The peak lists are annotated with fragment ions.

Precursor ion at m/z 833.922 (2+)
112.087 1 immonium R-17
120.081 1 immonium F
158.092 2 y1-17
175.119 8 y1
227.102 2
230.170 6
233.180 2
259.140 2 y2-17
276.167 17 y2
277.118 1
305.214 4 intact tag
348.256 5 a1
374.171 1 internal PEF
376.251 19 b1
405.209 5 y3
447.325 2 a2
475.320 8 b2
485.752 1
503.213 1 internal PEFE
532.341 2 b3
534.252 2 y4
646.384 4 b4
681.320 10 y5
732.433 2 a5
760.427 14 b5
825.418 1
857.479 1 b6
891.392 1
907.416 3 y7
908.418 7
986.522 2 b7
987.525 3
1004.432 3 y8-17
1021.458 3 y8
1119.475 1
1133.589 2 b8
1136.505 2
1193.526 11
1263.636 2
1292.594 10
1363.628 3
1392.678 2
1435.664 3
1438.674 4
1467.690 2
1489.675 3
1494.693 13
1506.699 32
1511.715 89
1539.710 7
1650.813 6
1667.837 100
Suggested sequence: [+304.2071]-AVGNNPEFEETR - 99%
PTMs: a TMTpro tag on the N-terminus | Elemental formula: C65[13C]7H112N18[15N]2O25 | Observed mass: 1665.829 Da

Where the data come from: The biological source of the sample is Python bivittatus. The sample: material: heart ventricle tissue; mixed: pooled feeding timepoints (TMT multiplex). Enzyme used for proteolysis: trypsin. MS instrument: Q Exactive HF-X. Note that fragments of known charge are reported as if singly charged.